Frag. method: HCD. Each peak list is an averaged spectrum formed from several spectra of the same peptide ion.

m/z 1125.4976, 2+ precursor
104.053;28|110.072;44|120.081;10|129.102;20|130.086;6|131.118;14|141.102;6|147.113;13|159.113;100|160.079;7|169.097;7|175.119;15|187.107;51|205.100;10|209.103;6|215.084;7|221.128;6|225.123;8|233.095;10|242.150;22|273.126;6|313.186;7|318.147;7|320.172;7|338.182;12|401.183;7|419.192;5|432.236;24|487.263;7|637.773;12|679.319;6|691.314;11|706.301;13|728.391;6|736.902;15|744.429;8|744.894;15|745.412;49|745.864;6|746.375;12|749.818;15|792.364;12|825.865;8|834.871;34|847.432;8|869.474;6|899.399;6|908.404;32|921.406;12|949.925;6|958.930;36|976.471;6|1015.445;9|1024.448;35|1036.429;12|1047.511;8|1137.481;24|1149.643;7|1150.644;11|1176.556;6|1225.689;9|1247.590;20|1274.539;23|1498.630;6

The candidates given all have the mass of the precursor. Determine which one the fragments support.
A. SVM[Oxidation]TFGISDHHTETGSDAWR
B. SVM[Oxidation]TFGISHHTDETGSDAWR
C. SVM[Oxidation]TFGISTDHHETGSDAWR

B. Match counts for b and y ions: 12 for A, 16 for B and 12 for C.

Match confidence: 0.99
Peaks accounted for: {"104.053": "immonium M", "110.072": "immonium H", "120.081": "immonium F", "159.113": "a2", "169.097": "b2-H2O", "175.119": "y1", "187.107": "b2", "205.100": "internal FG", "320.172": "internal ISH-H2O", "338.182": "internal ISH", "432.236": "y3", "637.773": "y11++", "691.314": "y6", "706.301": "y12++", "749.818": "y13++", "792.364": "y7", "825.865": "y15-H2O++", "834.871": "y15++", "899.399": "y16-H2O++", "908.404": "y16++", "921.406": "y8", "949.925": "y17-H2O++", "958.930": "y17++", "1036.429": "y9", "1137.481": "y10", "1274.539": "y11", "1498.630": "y13"}